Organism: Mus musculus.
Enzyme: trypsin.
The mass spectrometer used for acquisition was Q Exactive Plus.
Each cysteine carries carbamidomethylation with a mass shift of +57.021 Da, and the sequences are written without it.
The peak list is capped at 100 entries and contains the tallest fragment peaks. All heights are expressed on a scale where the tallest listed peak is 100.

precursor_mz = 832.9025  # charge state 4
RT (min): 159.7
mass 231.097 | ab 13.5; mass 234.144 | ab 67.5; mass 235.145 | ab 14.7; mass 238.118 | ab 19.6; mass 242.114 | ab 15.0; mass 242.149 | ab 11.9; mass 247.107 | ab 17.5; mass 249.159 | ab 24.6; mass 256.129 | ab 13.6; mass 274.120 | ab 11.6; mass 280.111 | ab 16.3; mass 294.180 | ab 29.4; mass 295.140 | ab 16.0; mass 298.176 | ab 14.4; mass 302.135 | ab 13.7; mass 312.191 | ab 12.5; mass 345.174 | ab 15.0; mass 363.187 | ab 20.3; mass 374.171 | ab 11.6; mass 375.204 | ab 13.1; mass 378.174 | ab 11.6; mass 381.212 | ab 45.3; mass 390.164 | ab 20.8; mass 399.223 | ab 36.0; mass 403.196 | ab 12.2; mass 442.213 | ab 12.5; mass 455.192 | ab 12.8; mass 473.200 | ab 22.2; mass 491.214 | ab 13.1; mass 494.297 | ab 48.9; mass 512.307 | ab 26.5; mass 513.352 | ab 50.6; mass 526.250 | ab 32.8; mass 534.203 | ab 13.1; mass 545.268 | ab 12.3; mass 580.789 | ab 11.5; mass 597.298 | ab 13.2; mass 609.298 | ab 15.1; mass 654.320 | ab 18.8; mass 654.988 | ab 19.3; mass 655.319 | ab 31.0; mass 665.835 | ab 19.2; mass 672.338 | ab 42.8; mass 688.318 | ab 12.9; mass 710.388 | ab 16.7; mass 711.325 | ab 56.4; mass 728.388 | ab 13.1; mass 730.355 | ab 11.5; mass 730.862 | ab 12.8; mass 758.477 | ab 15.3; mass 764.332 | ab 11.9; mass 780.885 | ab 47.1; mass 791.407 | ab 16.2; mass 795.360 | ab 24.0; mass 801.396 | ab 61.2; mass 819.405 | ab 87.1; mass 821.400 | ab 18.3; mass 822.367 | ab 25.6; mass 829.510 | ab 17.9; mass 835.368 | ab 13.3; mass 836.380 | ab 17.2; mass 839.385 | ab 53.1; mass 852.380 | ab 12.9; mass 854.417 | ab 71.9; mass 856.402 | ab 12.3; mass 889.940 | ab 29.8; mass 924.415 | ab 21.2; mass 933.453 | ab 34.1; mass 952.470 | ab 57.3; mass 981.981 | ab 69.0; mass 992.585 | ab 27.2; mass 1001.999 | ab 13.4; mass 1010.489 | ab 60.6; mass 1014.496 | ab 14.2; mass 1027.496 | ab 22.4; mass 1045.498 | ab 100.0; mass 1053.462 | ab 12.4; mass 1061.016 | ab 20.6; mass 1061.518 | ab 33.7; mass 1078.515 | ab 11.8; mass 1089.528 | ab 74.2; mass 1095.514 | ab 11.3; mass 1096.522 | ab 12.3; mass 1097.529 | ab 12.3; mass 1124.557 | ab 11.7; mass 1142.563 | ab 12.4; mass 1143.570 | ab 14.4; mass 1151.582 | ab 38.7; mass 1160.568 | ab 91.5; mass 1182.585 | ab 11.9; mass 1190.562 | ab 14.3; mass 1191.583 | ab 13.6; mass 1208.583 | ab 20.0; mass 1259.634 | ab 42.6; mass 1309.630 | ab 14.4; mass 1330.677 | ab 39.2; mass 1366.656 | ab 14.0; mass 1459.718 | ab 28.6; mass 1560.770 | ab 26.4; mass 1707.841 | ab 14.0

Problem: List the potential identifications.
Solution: SPLTICFPEYTGPSAFTEAVAHIQGQYESK
Probability: 0.99

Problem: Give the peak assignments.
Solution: 231.097 = int. TE | 234.144 = y2 | 238.118 = int. TGP-H2O | 242.114 = int. GPS | 242.149 = int. IQ | 256.129 = int. TGP | 274.120 = int. IC | 294.180 = int. PLT-H2O | 298.176 = b3 | 302.135 = int. TEA | 312.191 = int. PLT | 345.174 = y3-H2O | 363.187 = y3 | 374.171 = int. FPE | 381.212 = b4-H2O | 390.164 = int. PEY | 399.223 = b4 | 403.196 = int. PSAF | 491.214 = int. PEYT | 494.297 = b5-H2O | 512.307 = b5 | 526.250 = y4 | 534.203 = int. CFPE | 545.268 = y9++ | 580.789 = y10++ | 654.988 = y18+++ | 655.319 = y18+++ isotope | 665.835 = y12++ | 672.338 = b6 | 711.325 = y6 | 730.355 = y13++ | 730.862 = y13++ isotope | 780.885 = y14++ | 791.407 = a7 | 801.396 = b7-H2O | 819.405 = b7 | 822.367 = y7-NH3 | 839.385 = y7 | 854.417 = y15++ | 889.940 = y16++ | 933.453 = y17++ | 952.470 = y8 | 981.981 = y18++ | 1010.489 = y19++ | 1027.496 = b9-H2O | 1045.498 = b9 | 1061.016 = y20++ | 1061.518 = y20++ isotope | 1089.528 = y9 | 1160.568 = y10 | 1190.562 = b10-H2O | 1259.634 = y11 | 1330.677 = y12 | 1459.718 = y13 | 1560.770 = y14 | 1707.841 = y15

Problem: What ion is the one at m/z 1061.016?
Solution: m/z 1061.016 is assigned as y20++, that is, the last 20 residues (TGPSAFTEAVAHIQGQYESK), charge 2+.

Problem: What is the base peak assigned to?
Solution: That peak, m/z 1045.498, is b9: the first 9 residues (SPLTICFPE), charge 1+.